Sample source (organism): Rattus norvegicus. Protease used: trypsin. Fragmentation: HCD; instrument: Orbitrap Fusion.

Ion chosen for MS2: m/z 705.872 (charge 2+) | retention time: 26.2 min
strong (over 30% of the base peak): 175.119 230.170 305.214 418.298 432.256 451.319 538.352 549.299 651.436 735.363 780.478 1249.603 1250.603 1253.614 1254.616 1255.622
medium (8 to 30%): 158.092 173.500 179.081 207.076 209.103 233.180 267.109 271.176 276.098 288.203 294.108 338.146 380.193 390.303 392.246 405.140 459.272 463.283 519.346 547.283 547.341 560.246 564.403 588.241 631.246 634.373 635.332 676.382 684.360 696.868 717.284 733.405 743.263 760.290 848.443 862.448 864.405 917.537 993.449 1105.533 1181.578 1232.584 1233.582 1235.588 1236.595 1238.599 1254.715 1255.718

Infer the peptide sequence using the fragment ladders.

The precursor ion at m/z 705.872 carries charge 2+, so its neutral mass is 1409.729 Da.

y-ion series, C-terminus onward, starting at 19.018 (water plus a proton):
y1 175.119: +156.101 = R
y2 288.203: +113.084 = L/I
y(n) 549.299: +261.096 = possibly C(+57.02) + T, or F + N, or M(+15.99) + N (order not shown)
y(n) 735.363: +186.064 = possibly W, or A + D, or E + G (order not shown)
y(n) 864.405: +129.042 = E
y(n) 993.449: +129.044 = E
MH+ exceeds the last y ion by 417.29, corresponding to L/I with the terminal +304.21

b ions read from the N-terminal end; the starting point is a proton (1.007):
b1 418.298: +417.291 = L/I with the terminal +304.21
b2 547.341: +129.043 = E
b3 676.382: +129.041 = E
b4 733.405: +57.023 = G
b5 862.448: +129.043 = E

These steps get as far as [TMTpro]-LEEGE[gap 261.096]LR, leaving the gaps open. Any L could be I.

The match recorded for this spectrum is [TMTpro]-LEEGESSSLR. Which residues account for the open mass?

261.096 = SSS (calculated 261.096)
The whole peptide comes to 1409.732 Da, against 1409.729 measured.

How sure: 99%
Annotation:
175.12: y1
288.20: y2
549.30: y5
735.36: y7
864.41: y8
993.45: y9
418.30: b1
547.34: b2
676.38: b3
733.41: b4
862.45: b5
158.09: y1-NH3
271.18: y2-NH3
1105.53: b8-H2O
390.30: a1
519.35: a2
696.87: precursor-H2O^2
305.21: cleaved tag